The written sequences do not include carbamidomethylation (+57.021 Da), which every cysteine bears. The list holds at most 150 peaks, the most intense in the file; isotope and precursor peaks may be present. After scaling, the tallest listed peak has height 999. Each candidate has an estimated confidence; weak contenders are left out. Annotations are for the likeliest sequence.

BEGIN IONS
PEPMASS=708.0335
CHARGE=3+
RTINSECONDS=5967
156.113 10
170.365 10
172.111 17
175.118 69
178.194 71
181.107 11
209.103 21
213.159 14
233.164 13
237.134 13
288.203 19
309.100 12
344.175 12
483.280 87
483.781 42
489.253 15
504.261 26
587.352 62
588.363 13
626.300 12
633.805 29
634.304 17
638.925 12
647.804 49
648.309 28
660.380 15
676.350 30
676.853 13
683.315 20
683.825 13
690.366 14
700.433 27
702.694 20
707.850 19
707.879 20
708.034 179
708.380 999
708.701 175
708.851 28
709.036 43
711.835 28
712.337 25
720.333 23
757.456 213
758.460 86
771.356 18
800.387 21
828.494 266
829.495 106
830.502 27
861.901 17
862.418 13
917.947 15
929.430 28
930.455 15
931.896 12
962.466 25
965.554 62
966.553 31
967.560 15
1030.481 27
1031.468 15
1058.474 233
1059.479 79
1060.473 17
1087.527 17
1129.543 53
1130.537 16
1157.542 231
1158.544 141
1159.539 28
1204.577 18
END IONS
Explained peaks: y1 at 175.118, y2 at 288.203, y5 at 587.352, y6 at 700.433, y7 at 757.456, y8 at 828.494, y9 at 965.554, y9++ at 483.280, b7 at 800.387, b8 at 929.430, b9 at 1058.474, b10 at 1157.542, b11++ at 647.804, b12++ at 683.315, b13++ at 711.835, b17++ at 917.947, a9 at 1030.481, a10 at 1129.543, p+++ at 708.034, HA-CO internal at 181.107, HA internal at 209.103, VH internal at 237.134, y9++ 13C at 483.781, b11++ 13C at 648.309, b13++ 13C at 712.337, y7 13C at 758.460, y8 13C at 829.495, y8 13C2 at 830.502, y9 13C at 966.553, y9 13C2 at 967.560, b9 13C at 1059.479, b9 13C2 at 1060.473, a10 13C at 1130.537, b10 13C at 1158.544, b10 13C2 at 1159.539
Best hit: SAEQLRDEEVHAGLGELLR
Posterior probability: 99%
Formula: C89H148N28O32; Mass error: -1.3 ppm; From protein: Serpin H1 (SERPINH1, P50454); Location: 98-116; Species: Homo sapiens; Measured neutral mass: 2121.079 Da; Specificity: one end was not made by the enzyme; Order taken from the database: S1-D7, G15-L17

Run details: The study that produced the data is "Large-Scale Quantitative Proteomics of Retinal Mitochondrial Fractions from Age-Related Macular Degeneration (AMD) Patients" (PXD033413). The sample is from Homo sapiens. The sample: material: retinal pigment epithelium, organelle-enriched fraction; clinical group: early AMD (Minnesota Grading System stage 2). Digestion of the proteins employed trypsin. Instrument | Orbitrap Fusion Lumos.